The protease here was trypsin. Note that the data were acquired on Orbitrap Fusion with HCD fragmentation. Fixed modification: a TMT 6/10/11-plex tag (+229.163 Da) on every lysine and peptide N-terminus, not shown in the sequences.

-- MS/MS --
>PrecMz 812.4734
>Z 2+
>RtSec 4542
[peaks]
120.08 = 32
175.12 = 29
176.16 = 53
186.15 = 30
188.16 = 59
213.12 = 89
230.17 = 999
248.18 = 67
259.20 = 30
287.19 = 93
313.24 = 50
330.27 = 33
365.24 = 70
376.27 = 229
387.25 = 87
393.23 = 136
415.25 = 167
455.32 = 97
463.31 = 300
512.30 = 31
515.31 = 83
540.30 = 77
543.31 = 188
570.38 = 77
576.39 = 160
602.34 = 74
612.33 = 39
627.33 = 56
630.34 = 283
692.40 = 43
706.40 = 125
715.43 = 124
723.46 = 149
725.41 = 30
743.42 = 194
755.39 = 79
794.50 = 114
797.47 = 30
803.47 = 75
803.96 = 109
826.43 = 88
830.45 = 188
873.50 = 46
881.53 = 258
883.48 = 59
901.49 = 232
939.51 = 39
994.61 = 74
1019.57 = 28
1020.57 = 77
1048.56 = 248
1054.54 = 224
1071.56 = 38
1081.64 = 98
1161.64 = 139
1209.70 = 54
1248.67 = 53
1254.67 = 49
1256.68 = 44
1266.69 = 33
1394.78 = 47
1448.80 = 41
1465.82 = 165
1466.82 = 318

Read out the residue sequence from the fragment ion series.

In neutral form, the 2+ precursor at m/z 812.4734 has a mass of 1622.932 Da.

The y ions, taken from the C-terminus, build up from water plus a proton (19.018):
y1 376.27: +357.25 = K(+229.16)
y2 463.31: +87.04 = S
y3 576.39: +113.08 = L/I
y4 723.46: +147.07 = F
y5 794.50: +71.04 = A
y6 881.53: +87.03 = S
y7 994.61: +113.08 = L/I
y8 1081.64: +87.03 = S
y9 1209.70: +128.06 = Q
Mass difference, last y ion to MH+: 414.24 = possibly A + N, or G + Q, after taking off the terminal +229.16

Take a proton (1.007) as the start and read the b series from the N-terminus:
b1 287.19: +286.18 = G with the terminal +229.16
b2 415.25: +128.06 = Q
b3 543.31: +128.06 = Q
b4 630.34: +87.03 = S
b5 743.42: +113.08 = L/I
b6 830.45: +87.03 = S
b7 901.49: +71.04 = A
b8 1048.56: +147.07 = F
b9 1161.64: +113.08 = L/I
b10 1248.67: +87.03 = S
How far from the last b ion to MH+ minus water? 357.26 = K(+229.16)

Peptide match GQQSISAFISK; calc. mass 1622.940 Da. Caveat: nothing in these steps tells L from I.

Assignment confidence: firm, 99%
Marked peaks: 376.27: y1, 463.31: y2, 576.39: y3, 723.46: y4, 794.50: y5, 881.53: y6, 994.61: y7, 1081.64: y8, 1209.70: y9, 287.19: b1, 415.25: b2, 543.31: b3, 630.34: b4, 743.42: b5, 830.45: b6, 901.49: b7, 1048.56: b8, 1161.64: b9, 1248.67: b10, 612.33: b4-18, 725.41: b5-18, 883.48: b7-18, 259.20: a1, 387.25: a2, 515.31: a3, 602.34: a4, 715.43: a5, 873.50: a7, 1020.57: a8, 803.47: p-18(2+), 803.96: p-17(2+), 120.08: imm(F), 230.17: tag ion